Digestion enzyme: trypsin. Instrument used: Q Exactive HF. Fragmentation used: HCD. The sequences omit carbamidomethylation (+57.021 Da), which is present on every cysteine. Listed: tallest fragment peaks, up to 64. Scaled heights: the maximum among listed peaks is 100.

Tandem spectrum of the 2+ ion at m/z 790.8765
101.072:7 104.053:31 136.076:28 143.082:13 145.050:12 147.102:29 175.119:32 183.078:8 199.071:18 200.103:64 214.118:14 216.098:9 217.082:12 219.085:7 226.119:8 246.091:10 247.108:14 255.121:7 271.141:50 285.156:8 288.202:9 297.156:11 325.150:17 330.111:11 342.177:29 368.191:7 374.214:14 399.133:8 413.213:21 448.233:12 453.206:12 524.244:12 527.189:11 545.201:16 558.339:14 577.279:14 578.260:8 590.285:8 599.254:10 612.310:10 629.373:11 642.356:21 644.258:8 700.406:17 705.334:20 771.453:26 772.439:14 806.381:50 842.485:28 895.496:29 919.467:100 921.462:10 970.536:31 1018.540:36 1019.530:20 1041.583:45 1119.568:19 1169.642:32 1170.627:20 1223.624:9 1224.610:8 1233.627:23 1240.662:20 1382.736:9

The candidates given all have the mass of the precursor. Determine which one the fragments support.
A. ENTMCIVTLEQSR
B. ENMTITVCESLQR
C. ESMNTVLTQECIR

Candidate C. Matching the b and y ions to the spectrum gives 1 for A, 1 for B and 10 for C.

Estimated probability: 99%
Marked peaks: 101.072 (imm(Q)), 104.053 (imm(M)), 175.119 (y1), 199.071 (b2-18), 217.082 (b2), 288.202 (y2), 330.111 (b3-18), 448.233 (y3), 545.201 (b5-18), 577.279 (y4), 705.334 (y5), 806.381 (y6), 919.467 (y7), 1018.540 (y8), 1233.627 (y10)